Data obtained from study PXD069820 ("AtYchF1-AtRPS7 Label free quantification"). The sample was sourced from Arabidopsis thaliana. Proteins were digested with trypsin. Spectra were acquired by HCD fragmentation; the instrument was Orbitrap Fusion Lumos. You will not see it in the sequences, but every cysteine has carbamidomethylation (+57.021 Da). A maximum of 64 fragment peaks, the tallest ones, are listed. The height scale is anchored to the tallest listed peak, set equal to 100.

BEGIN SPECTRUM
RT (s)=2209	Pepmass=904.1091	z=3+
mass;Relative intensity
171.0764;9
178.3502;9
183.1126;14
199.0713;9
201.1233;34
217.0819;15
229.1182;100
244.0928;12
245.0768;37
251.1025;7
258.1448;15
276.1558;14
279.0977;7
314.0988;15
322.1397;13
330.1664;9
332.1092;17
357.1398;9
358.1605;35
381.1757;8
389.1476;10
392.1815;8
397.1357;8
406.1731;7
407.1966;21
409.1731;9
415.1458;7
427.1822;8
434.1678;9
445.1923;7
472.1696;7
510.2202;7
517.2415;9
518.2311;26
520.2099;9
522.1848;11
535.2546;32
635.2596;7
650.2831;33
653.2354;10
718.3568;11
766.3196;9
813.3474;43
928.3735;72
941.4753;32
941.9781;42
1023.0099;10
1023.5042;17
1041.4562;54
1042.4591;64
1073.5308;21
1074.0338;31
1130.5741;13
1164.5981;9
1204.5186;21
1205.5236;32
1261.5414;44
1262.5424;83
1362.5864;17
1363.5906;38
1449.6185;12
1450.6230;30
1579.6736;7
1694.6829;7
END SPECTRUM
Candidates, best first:
1. GGSSYITYPVLRPQQACNPCSGAVK - 0.60
2. other - 0.40
Neutral mass: 2709.305 Da
Peak identities: 434.17: b5-H2O, 718.36: y7, 941.48: y17++, 941.98: y17++ isotope, 1023.01: y18++, 1023.50: y18++ isotope, 1073.53: y19++, 1074.03: y19++ isotope
Likely also present: LDESTGYIDYDQMEK, 2+, precursor 903.89. Ions: 229.12: b2, 276.16: y2, 358.16: b3, 407.20: y3, 445.19: b4, 535.25: y4, 650.28: y5, 813.35: y6, 928.37: y7, 1041.46: y8, 1204.52: y9, 1261.54: y10, 1362.59: y11, 1449.62: y12